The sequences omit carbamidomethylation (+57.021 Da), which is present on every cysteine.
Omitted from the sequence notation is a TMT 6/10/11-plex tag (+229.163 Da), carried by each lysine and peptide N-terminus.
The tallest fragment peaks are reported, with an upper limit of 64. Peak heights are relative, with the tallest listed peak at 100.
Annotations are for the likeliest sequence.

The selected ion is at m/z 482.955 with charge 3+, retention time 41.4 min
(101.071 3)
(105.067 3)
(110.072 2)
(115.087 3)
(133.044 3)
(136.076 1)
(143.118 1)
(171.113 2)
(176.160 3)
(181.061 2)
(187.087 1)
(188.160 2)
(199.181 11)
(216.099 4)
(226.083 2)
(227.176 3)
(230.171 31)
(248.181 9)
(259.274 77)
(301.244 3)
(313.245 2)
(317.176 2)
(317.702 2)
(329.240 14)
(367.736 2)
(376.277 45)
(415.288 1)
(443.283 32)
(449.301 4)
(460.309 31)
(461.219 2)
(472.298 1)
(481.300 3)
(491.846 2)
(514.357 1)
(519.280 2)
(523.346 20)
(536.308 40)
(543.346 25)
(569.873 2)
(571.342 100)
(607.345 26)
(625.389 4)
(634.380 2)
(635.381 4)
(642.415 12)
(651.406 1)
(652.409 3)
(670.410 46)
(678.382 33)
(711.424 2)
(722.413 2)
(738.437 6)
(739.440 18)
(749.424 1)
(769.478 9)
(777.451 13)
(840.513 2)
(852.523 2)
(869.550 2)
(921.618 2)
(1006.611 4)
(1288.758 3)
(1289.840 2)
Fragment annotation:
y(1): 376.28
y(2): 536.31
y(3): 607.35
y(4): 678.38
y(5): 777.45
b(1): 329.24
b(2): 443.28
b(3): 571.34
b(4): 670.41
b(5): 769.48
b(6): 840.51
y(2)-17: 519.28
a(1): 301.24
a(2): 415.29
a(3): 543.35
a(4): 642.42
int VA-28: 143.12
int VA: 171.11
imm Q: 101.07
imm C(cam): 133.04
tag ion: 230.17
Likeliest peptide: VNQVVAACK 0.99
Modified residues: only the fixed ones; Monoisotopic mass: 1445.8430 Da; Explained intensity: 63%; Organism: Bacillus subtilis; Neutral mass: 1445.843 Da; Residues whose order the peaks leave open: none

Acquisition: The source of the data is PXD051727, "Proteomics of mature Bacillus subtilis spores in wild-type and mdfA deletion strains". The biological source of the sample is Bacillus subtilis PY79. Recorded for this sample: strain: PY79; material: mature spores; extract: high pH reversed-phase peptide fraction; fraction: 6. The peptides result from digestion with trypsin. The mass spectrometer was Orbitrap Fusion.